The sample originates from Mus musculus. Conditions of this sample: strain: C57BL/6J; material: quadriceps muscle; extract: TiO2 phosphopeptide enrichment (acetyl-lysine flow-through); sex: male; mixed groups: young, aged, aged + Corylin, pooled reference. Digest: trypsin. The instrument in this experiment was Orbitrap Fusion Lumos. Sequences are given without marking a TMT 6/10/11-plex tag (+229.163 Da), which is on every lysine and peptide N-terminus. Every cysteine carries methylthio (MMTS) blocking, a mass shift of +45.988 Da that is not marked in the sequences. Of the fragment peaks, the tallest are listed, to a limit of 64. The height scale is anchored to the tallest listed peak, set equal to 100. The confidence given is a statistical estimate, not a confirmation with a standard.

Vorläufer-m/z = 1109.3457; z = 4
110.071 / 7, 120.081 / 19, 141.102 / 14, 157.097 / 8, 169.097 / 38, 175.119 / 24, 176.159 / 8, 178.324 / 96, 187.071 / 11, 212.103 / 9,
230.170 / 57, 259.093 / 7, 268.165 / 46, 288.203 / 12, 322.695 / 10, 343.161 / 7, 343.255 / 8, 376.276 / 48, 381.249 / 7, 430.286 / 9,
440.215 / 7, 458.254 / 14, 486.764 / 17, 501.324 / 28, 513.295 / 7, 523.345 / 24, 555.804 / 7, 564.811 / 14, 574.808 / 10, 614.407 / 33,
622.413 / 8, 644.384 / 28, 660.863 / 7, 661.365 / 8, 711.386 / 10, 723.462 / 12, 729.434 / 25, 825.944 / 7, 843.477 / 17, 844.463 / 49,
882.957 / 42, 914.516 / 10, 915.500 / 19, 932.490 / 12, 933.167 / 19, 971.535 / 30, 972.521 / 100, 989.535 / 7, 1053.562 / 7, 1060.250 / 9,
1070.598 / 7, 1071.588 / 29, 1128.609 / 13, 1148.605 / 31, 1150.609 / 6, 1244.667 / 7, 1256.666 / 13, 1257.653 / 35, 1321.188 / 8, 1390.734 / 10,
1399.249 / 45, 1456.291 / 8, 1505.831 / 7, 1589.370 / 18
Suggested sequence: ISAIN[Deamidated]DAGVGEPAVIPNVEIVEKEVAPDFELDAELRR (fairly confident)
Molecular formula: C191[13C]8H323N47[15N]2O64; Calculated mass: 4433.3736 Da; Mass error: -4.5 ppm; Matched intensity: 60%; Backbone bonds with an ion: 15 of 36; Protein match: Titin (Ttn, A2ASS6); Residues: 22537-22573; Species: Mus musculus; Observed mass: 4433.354 Da
Assigned peaks:
y1: 175.119
y5: 644.384
y5++: 322.695
y9: 1148.605
y9++: 574.808
y22++: 1399.249
y22+++: 933.167
y26++: 1589.370
b1: 343.255
b2: 430.286
b3: 501.324
b4: 614.407
b5: 729.434
b6: 844.463
b7: 915.500
b8: 972.521
b9: 1071.588
b10: 1128.609
b11: 1257.653
y22-NH3++: 1390.734
PA-CO internal: 141.102
GV internal: 157.097
PA internal: 169.097
DA internal: 187.071
PN internal: 212.103
PAV internal: 268.165
NVE internal: 343.161
PAVI internal: 381.249
PNVE internal: 440.215
Imm-F: 120.081
tag ion: 230.170